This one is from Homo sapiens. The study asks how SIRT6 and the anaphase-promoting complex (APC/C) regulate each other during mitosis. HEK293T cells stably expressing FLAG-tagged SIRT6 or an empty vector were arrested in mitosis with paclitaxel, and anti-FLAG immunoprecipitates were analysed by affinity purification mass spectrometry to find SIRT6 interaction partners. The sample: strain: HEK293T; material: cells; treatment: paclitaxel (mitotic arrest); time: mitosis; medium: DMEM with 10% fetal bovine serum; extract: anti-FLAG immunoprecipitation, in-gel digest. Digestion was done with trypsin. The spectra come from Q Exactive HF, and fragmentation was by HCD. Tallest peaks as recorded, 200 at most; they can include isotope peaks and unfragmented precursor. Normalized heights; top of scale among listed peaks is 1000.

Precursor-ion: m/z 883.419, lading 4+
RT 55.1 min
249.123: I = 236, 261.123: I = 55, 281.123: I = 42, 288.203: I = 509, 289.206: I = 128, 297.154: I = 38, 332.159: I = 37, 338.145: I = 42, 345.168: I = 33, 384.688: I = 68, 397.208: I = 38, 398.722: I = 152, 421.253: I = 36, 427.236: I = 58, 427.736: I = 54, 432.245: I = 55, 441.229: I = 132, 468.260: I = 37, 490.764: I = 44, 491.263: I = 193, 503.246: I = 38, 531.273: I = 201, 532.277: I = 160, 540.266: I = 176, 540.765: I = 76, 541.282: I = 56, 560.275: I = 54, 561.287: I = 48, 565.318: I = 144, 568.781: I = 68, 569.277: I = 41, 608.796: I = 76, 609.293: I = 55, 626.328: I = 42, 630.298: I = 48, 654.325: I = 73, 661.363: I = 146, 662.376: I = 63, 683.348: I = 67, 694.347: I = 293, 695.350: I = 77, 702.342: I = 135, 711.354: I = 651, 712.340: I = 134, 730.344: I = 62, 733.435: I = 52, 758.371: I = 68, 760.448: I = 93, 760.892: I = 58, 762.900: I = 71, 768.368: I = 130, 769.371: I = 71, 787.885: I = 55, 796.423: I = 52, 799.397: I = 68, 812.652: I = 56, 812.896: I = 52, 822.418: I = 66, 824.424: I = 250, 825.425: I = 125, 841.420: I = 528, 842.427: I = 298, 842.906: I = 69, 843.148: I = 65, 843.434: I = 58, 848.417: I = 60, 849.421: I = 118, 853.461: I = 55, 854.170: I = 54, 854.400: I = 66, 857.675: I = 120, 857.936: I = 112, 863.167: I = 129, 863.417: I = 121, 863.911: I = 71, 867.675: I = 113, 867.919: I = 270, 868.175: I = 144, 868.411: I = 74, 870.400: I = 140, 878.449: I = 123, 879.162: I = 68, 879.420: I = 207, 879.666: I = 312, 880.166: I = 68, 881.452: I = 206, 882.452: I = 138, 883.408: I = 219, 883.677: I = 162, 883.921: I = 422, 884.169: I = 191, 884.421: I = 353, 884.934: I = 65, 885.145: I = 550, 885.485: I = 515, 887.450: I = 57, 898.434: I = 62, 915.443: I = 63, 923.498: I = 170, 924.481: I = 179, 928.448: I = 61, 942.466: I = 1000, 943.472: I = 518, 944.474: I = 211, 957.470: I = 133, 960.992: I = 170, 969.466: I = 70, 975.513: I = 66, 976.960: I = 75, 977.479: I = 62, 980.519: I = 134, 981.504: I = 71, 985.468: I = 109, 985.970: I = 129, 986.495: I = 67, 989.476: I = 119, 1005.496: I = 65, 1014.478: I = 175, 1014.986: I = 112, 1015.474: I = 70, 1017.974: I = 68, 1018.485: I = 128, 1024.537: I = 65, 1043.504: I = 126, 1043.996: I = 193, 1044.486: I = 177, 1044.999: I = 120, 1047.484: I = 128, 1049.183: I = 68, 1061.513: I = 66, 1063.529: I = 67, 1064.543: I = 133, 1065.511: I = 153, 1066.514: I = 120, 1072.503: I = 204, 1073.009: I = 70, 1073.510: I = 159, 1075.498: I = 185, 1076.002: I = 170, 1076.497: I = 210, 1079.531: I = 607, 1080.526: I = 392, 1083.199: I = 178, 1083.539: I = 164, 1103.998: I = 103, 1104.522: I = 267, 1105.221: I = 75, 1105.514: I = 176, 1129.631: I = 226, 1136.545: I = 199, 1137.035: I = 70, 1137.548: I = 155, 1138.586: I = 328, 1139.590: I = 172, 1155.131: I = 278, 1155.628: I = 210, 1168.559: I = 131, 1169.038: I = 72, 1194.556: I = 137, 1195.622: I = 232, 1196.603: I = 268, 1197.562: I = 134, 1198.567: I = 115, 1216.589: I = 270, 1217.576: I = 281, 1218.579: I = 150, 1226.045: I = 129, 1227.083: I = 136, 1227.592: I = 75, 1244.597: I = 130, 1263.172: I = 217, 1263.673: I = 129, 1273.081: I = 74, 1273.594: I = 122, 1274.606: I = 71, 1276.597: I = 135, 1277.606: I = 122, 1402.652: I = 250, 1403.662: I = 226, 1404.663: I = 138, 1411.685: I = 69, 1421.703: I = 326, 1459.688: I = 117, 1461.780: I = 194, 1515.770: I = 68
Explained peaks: 288.203 y(2); 289.206 y(2) isotope; 421.253 int HGII; 490.764 b(8) 2+; 532.277 a(4); 540.266 y(8) 2+; 540.765 y(8) 2+ isotope; 541.282 b(9) 2+; 560.275 b(4); 608.796 y(9) 2+; 609.293 y(9) 2+ isotope; 694.347 y(5); 695.350 y(5) isotope; 758.371 y(11) 2+; 822.418 y(12) 2+; 841.420 y(6); 842.427 y(6) isotope; 843.434 y(6) 2nd isotope; 849.421 b(7)-H2O; 878.449 y(13)-NH3 2+; 879.162 precursor-NH3 4+; 879.420 precursor-NH3 4+ isotope; 879.666 precursor-NH3 4+ 2nd isotope; 942.466 y(7); 943.472 y(7) isotope; 944.474 y(7) 2nd isotope; 980.519 b(8); 1017.974 y(15) 2+; 1061.513 y(8)-H2O; 1075.498 y(16) 2+; 1076.002 y(16) 2+ isotope; 1076.497 y(16) 2+ 2nd isotope; 1079.531 y(8); 1080.526 y(8) isotope; 1195.622 b(10); 1216.589 y(9); 1217.576 b(19)-H2O 2+; 1402.652 y(10); 1403.662 y(10) isotope; 1404.663 y(10) 2nd isotope; 1515.770 y(11)
Candidates, best first:
- [Carbamidomethyl]-YPIEHGIITNWDDM[Oxidation]EKIWHHTFYNELR | 0.45
- YPIEHGIITNWD[Carbamidomethyl]DM[Oxidation]EKIWHHTFYNELR | 0.15
- YPIEH[Carbamidomethyl]GIITNWDDM[Oxidation]EKIWHHTFYNELR | 0.10
Localization is not certain.